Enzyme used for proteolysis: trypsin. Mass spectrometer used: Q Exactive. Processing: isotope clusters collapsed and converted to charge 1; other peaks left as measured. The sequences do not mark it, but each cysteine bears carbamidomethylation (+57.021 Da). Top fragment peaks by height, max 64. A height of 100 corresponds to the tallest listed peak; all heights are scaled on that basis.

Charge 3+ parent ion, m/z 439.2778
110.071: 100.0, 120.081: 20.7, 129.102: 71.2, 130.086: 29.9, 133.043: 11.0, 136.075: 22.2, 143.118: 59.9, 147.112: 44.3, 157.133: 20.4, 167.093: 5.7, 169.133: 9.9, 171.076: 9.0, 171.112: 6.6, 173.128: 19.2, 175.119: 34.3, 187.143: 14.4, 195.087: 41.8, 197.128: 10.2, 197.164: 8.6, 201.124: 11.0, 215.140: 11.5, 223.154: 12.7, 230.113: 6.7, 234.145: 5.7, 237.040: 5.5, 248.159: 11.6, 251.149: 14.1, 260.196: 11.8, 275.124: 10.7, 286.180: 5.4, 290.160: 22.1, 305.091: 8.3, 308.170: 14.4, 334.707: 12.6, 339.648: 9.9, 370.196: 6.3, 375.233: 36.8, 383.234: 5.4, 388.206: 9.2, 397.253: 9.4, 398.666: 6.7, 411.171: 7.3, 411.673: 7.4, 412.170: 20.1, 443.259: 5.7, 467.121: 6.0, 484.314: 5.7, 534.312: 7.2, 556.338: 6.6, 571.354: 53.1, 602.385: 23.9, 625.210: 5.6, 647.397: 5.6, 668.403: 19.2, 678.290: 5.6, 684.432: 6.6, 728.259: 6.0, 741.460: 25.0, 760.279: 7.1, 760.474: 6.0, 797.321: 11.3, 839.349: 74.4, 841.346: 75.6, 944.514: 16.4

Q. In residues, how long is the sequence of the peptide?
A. Residues: 11.

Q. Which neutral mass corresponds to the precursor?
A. The m/z less the proton mass (1.00728), all multiplied by 3, is 1314.812 Da.

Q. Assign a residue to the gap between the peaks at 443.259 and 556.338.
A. The step is 113.079; leucine or isoleucine (L/I) has residue mass 113.084 and matches it.

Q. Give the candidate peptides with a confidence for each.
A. KLNSILLHHIK [99%]

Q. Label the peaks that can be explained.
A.
147.11 y1
260.20 y2
397.25 y3
534.31 y4
647.40 y5
760.47 y6
443.26 b4
556.34 b5
129.10 y1-H2O
130.09 y1-NH3
110.07 imm(H)